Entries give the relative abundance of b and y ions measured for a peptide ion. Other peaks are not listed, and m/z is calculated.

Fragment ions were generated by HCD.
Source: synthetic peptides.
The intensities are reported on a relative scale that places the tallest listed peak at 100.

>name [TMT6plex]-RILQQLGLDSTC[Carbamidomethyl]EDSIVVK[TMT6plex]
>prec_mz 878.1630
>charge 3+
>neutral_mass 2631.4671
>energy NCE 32
306.723,1.0% (b3^2)
344.252,5.2% (y4^2)
370.753,5.2% (b4^2)
376.276,100.0% (y1)
386.271,11.5% (b1)
434.782,19.8% (b5^2)
475.344,83.3% (y2)
491.324,11.5% (b6^2)
499.355,3.1% (b2)
519.835,21.9% (b7^2)
574.413,77.1% (y3)
576.377,8.3% (b8^2)
612.439,6.2% (b3)
633.890,66.7% (b9^2)
677.406,11.5% (b10^2)
687.497,15.6% (y4)
727.930,7.3% (b11^2)
740.498,9.4% (b4)
774.529,24.0% (y5)
807.945,5.2% (b12^2)
868.557,11.5% (b5)
889.556,15.6% (y6)
929.980,28.1% (b14^2)
973.496,12.5% (b15^2)
981.641,7.3% (b6)
1018.598,8.3% (y7)
1038.662,8.3% (b7)
1151.746,4.2% (b8)
1178.629,8.3% (y8)
1266.773,16.7% (b9)
1279.677,3.1% (y9)
1366.708,3.1% (y10)
1454.853,3.1% (b11)
1481.735,2.1% (y11)
1858.953,2.1% (b14)

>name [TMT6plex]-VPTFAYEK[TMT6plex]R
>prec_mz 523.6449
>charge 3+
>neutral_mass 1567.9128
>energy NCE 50
175.119,65.0% (y1)
266.692,11.0% (y2^2)
329.239,100.0% (b1)
426.291,7.0% (b2)
527.339,35.0% (b3)
532.377,8.0% (y2)
572.322,4.0% (y7^2)
620.848,6.0% (y8^2)
661.419,3.0% (y3)
674.407,15.0% (b4)
745.445,5.0% (b5)
824.483,3.0% (y4)
895.520,8.0% (y5)
1042.588,5.0% (y6)
1143.636,4.0% (y7)
1240.689,5.0% (y8)

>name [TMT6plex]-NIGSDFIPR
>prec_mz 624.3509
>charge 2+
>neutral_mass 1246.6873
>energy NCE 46
175.119,36.0% (y1)
272.172,47.0% (y2)
344.213,55.0% (b1)
385.256,5.0% (y3)
457.297,17.0% (b2)
514.319,12.0% (b3)
532.324,43.0% (y4)
601.351,9.0% (b4)
647.351,2.0% (y5)
716.378,100.0% (b5)
734.383,1.0% (y6)
791.405,5.0% (y7)
863.446,9.0% (b6)
904.489,3.0% (y8)